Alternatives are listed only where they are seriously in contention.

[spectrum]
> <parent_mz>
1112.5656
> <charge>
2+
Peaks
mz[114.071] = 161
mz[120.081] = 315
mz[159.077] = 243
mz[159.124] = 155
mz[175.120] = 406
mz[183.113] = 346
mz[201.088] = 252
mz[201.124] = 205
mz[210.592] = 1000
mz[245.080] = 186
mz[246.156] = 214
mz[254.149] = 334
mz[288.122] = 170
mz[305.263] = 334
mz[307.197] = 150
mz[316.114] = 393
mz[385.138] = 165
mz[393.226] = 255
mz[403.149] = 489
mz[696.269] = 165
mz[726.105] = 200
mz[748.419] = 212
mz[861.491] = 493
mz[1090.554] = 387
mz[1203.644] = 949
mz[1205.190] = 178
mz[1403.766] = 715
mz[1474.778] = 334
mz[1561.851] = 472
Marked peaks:
175.120	y1 +R
246.156	y2 +A
393.226	y3 +F
748.419	y6 +QNL
861.491	y7 +L
1090.554	y9 +ND
1203.644	y10 +L
1403.766	y12 +SI
1474.778	y13 +A
1561.851	y14 +S
201.124	b2 +LS
183.113	b2-H2O
254.149	b3-H2O
159.077	SA internal
201.088	AE internal
288.122	SAE internal
316.114	AED internal
403.149	SAED internal
120.081	imm F
Proposed sequence: LSAEDFSASILNDLQNLFAR
Conf.: 99%
Close rivals: -
Mods: none | Molecular formula: C98H154N26O33 | Calculated mass: 2223.1172 Da | Mass error: -0.2 ppm | Matched intensity: 73% | Bond coverage: 11 of 19 | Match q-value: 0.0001 | From protein: Beta protein (H16_A0011, Q0KFQ8) | Residues: 185-204 | Taxon: Cupriavidus necator | Measured neutral mass: 2223.117 Da | Stretches of unproven order: L1-S2, A3-F6, S9-I10, N12-D13, Q15-L17

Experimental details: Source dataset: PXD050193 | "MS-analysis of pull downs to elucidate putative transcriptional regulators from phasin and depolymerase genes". The sample under study is from Cupriavidus necator H16. Sample conditions: strain: Re2058/pCB113 (derived from H16); material: promoter pull-down eluate from crude protein extract; medium: mineral salts medium with canola oil and urea; treatment: promoter DNA pull-down. Protein cleavage by trypsin. For these measurements the instrument was Q Exactive HF. Note that fragments of known charge are reported as if singly charged.